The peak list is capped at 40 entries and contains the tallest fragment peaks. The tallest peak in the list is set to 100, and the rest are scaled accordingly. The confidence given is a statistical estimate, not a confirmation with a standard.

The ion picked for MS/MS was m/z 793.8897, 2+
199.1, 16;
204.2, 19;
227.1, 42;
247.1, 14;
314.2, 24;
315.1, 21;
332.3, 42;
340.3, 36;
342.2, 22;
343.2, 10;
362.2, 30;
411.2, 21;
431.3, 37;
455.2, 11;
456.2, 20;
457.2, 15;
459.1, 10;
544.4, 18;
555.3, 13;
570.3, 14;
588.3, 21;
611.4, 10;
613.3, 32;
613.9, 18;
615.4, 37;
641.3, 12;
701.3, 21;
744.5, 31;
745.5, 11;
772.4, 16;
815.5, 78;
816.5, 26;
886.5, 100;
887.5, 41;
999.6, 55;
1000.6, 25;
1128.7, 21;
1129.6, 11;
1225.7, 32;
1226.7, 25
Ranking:
- MDDPELAAEALVQGK 0.99
Modifications: none; Elemental formula: C67H111N17O25S; Monoisotopic mass: 1585.7658 Da; Precursor mass error: -0.6 ppm; Precursor neutral mass: 1585.765 Da; Stretches of unproven order: M1-D2, G14-K15
Fragment ions: y2 (204.2), y3 (332.3), y4 (431.3), y5 (544.4), y6 (615.4), y7 (744.5), y8 (815.5), y9 (886.5), y10 (999.6), y11 (1128.7), y12 (1225.7), y12^2 (613.3), b2 (247.1), b3 (362.2), b4 (459.1), b5 (588.3), b6 (701.3), b7 (772.4), y3-18 (314.2), b5-18 (570.3), y7 13C (745.5), y8 13C (816.5), y9 13C (887.5), y10 13C (1000.6), y11 13C (1129.6), y12 13C (1226.7)

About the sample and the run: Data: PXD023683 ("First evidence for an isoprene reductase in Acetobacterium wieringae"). The sample: organism: enrichment culture (Acetobacterium wieringae and Comamonas sp.); material: cells; medium: H2/bicarbonate minimal medium; treatment: no isoprene; time: 10 days. Peptides were produced with trypsin as the protease. Mass spectrometer: Orbitrap Fusion Lumos. Fragmentation method: HCD. Fragment tolerance: 0.5 m/z.